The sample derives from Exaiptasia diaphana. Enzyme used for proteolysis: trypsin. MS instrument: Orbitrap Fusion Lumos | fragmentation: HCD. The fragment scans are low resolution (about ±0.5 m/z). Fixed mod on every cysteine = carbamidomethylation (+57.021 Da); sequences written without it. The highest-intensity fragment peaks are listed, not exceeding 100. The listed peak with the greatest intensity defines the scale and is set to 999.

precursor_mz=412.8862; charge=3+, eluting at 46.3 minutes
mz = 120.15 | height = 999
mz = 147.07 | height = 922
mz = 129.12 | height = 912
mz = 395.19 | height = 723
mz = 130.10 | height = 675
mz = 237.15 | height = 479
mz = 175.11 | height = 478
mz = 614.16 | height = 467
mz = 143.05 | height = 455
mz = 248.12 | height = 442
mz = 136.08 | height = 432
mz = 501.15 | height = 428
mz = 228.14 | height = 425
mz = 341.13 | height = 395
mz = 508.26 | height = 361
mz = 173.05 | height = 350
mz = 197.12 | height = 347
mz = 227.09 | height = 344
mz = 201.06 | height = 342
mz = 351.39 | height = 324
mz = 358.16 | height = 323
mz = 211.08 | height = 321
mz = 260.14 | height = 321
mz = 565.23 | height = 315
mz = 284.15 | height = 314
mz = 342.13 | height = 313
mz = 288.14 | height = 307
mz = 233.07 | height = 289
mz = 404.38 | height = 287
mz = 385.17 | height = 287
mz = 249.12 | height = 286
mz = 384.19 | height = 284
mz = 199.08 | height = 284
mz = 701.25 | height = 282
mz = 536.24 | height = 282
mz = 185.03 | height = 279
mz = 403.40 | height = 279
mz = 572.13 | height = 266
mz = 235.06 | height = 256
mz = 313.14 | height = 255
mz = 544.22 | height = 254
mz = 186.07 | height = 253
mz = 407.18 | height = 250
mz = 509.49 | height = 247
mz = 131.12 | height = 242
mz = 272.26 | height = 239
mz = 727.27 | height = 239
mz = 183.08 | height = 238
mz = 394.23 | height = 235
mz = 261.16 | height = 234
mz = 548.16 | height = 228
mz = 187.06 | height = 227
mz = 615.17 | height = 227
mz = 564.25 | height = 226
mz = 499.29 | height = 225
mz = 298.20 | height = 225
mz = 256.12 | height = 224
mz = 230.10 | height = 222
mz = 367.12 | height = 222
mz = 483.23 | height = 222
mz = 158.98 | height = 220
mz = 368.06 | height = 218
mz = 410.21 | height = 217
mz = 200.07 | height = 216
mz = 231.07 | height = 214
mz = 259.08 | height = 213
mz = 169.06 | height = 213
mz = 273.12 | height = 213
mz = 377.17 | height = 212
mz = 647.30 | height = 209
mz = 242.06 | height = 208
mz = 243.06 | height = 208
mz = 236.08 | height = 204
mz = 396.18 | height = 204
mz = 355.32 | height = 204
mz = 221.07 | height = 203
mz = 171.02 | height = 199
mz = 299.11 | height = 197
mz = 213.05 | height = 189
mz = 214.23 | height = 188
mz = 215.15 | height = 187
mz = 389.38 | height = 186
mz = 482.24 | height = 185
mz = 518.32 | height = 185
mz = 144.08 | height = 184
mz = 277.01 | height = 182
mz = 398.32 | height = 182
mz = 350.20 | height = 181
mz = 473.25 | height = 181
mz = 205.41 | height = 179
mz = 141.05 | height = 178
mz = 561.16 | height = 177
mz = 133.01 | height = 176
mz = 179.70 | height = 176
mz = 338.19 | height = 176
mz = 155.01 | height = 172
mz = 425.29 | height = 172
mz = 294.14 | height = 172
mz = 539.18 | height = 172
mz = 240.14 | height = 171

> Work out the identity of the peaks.
  120.15 imm F
  129.12 y1-H2O
  147.07 y1
  228.14 b2
  260.14 y2
  313.14 a3
  341.13 b3
  351.39 b6++
  501.15 b4
  536.24 y4
  572.13 b5
  701.25 b6

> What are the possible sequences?
* ARICAEEFLK 0.99

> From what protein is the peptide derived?
Actin-related protein 2/3 complex subunit 4 (A0A913WUR9), residues 157 to 166.